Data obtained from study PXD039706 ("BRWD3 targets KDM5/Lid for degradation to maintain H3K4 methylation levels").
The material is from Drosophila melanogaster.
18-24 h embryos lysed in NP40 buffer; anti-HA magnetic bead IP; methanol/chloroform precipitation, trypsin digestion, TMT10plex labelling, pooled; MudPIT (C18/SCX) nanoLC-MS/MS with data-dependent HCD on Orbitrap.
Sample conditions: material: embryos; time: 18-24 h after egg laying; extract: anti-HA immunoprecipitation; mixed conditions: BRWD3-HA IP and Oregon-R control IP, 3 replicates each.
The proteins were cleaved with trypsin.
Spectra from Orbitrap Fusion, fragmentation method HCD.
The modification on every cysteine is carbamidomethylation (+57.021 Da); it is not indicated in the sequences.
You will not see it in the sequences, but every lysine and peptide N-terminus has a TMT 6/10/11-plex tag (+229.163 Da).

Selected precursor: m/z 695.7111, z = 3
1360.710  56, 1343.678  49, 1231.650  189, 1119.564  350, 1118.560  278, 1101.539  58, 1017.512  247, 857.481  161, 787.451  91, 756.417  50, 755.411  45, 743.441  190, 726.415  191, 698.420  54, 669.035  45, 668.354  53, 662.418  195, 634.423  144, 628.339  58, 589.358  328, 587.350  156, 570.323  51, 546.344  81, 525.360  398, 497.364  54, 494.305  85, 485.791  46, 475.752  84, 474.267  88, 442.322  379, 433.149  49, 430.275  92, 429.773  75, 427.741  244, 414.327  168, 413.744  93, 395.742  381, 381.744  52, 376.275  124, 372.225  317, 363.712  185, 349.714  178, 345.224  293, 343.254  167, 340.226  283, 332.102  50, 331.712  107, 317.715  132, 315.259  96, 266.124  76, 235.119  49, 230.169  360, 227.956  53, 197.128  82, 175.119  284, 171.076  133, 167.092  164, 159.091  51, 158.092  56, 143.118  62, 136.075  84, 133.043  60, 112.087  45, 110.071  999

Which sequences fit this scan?
LVM(ox)HQLTCNGVLEGIR
Probability: 0.99

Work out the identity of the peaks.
{"imm(H)": 110.071, "b3-CH4SO": 525.360, "b2": 442.322, "whole tag": 230.169, "y10 iso1": 1119.564, "b3": 589.358, "y7^2": 372.225, "y3": 345.224, "y1": 175.119, "y10": 1118.560, "y9": 1017.512, "b5^2": 427.741, "b4-CH4SO": 662.418, "b4": 726.415, "y7": 743.441, "y11": 1231.650, "b4^2": 363.712, "a2": 414.327, "b1": 343.254, "y8": 857.481, "y5": 587.350, "a1": 315.259, "y4": 474.267, "internal HQ": 266.124, "imm(C(cam))": 133.043, "y10-NH3": 1101.539, "y1-NH3": 158.092, "a4": 698.420, "y5-NH3": 570.323, "internal CNG": 332.102, "internal TCNG": 433.149, "imm(R-NH3)": 112.087}

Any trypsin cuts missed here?
None were missed.

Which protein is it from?
Myosin heavy chain, muscle (Mhc, P05661), residues 689 to 704; number of other genes with the same peptide: 2.

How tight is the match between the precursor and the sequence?
The expected m/z is 695.7097, making the error +2.0 ppm.

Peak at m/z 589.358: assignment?
The peak at m/z 589.358 is the ion b3, which here means the first 3 residues (LVM), charge 1+.